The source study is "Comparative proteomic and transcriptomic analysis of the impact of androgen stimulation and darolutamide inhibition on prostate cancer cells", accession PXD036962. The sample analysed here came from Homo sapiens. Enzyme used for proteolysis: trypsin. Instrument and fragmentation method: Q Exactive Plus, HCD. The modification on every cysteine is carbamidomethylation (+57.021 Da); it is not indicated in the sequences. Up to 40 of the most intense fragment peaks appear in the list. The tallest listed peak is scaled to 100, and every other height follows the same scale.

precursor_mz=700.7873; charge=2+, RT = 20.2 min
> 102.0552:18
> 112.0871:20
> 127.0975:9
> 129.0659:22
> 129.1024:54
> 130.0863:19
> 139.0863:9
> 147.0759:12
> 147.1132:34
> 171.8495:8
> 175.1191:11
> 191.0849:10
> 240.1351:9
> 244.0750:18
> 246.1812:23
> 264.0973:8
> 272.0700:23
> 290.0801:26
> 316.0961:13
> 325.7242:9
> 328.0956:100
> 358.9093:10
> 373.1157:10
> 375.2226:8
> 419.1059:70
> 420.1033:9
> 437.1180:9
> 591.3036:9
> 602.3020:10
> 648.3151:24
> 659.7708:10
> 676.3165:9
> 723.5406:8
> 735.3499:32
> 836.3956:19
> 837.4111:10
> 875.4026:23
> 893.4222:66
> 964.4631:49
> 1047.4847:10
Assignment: ECM(+15.99)AGTSGSEEVK
Assignment confidence: 99%
Alternative assignments: none close
Monoisotopic mass: 1399.5595 Da
Error: +0.4 ppm
Bond coverage: 10 of 12
Stretches of unproven order: E1-C2, S9-E10
Matched peaks: 102.0552 [a1]; 129.0659 [AG internal]; 129.1024 [y1-18]; 130.0863 [y1-17]; 147.1132 [y1]; 246.1812 [y2]; 272.0700 [b2-18]; 290.0801 [b2]; 373.1157 [b3-64]; 375.2226 [y3]; 419.1059 [b3-18]; 437.1180 [b3]; 591.3036 [y5]; 648.3151 [y6]; 735.3499 [y7]; 836.3956 [y8]; 875.4026 [y9-18]; 893.4222 [y9]; 964.4631 [y10]